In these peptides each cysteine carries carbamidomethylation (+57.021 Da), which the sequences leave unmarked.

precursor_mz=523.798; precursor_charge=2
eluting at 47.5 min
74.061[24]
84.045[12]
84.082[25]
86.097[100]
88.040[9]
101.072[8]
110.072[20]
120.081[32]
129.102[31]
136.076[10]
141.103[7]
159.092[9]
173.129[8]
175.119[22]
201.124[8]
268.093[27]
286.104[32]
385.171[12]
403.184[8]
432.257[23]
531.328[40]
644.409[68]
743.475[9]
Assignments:
imm T	74.061
imm L/I	86.097
a1	88.040
TV-CO internal	173.129
y1	175.119
TV internal	201.124
b3-H2O	286.104
b4-H2O	385.171
b4	403.184
y4	432.257
y5	531.328
y6	644.409
y7	743.475
Candidates:
1. DSTVLVGSIR (0.99)
Calculated monoisotopic mass: 1045.5768 Da
Intensity explained: 67%
Measured neutral mass: 1045.581 Da

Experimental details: Sampled organism(s): Microbacterium sp. Experimental condition: strain: HG3. Digestion: trypsin. The measurements were made on Q Exactive HF.